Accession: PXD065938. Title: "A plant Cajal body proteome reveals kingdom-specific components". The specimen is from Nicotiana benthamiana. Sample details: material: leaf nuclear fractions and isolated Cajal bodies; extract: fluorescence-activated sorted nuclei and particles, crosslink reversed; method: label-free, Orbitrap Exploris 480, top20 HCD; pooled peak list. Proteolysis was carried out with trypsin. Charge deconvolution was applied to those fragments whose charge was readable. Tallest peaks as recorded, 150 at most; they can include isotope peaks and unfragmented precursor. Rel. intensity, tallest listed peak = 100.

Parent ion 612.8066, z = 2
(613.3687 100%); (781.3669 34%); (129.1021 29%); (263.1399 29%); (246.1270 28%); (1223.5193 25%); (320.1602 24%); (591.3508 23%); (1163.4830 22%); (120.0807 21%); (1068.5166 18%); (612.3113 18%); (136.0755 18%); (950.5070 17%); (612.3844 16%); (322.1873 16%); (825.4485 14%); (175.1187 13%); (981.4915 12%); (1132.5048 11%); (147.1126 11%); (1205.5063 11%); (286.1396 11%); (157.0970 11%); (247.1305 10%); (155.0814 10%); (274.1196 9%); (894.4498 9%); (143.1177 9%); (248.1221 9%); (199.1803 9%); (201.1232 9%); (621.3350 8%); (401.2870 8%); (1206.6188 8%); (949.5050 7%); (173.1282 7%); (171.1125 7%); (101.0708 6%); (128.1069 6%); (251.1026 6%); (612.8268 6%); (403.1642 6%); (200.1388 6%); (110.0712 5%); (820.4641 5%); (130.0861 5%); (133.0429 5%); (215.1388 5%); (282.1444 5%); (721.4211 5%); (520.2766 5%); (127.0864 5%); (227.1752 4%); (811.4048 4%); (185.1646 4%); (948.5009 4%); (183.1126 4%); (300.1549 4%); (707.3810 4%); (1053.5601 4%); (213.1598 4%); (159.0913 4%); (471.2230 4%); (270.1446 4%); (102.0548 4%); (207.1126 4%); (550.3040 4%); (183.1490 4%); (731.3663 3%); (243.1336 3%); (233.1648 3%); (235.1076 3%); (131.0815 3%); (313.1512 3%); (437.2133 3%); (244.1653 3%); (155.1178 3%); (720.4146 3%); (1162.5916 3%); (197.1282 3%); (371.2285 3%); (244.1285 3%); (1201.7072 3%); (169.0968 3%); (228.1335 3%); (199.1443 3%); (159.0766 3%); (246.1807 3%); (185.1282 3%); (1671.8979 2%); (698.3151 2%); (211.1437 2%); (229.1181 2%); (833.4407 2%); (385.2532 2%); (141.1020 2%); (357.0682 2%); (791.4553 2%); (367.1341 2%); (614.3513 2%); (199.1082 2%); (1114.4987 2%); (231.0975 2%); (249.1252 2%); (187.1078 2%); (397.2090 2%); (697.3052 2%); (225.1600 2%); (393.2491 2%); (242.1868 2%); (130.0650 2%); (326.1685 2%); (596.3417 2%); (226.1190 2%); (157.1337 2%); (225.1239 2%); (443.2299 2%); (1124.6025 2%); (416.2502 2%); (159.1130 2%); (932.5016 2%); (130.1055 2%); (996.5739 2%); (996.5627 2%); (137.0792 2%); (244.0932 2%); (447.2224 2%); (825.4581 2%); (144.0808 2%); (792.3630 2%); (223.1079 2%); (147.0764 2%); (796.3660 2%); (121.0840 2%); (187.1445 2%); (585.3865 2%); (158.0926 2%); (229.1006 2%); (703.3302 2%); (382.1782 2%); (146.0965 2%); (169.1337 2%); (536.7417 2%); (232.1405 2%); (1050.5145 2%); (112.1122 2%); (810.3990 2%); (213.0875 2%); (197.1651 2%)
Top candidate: GVSSIC[Carbamidomethyl]ALDFR
Probability: 99%
PTMs: carbamidomethylation on C6 | Chemical formula: C52H85N15O17S | Explained intensity: 21% | Backbone bonds with an ion: 9 of 10 | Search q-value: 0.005 | Peptide ends: one end was not made by the enzyme | Residues whose order the peaks leave open: G1-V2
Interpreted peaks: 120.08 F immonium; 121.08 F immonium 13C; 129.10 a2; 130.11 a2 13C; 133.04 C(cam) immonium; 157.10 b2; 158.09 y1-NH3; 175.12 y1; 226.12 b3-H2O; 244.13 b3; 300.15 int(ALD); 313.15 b4-H2O; 322.19 y2; 382.18 y6-H2O 2+; 437.21 y3; 447.22 int(ALDF); 550.30 y4; 621.34 y5; 781.37 y6; 894.45 y7; 981.49 y8; 1068.52 y9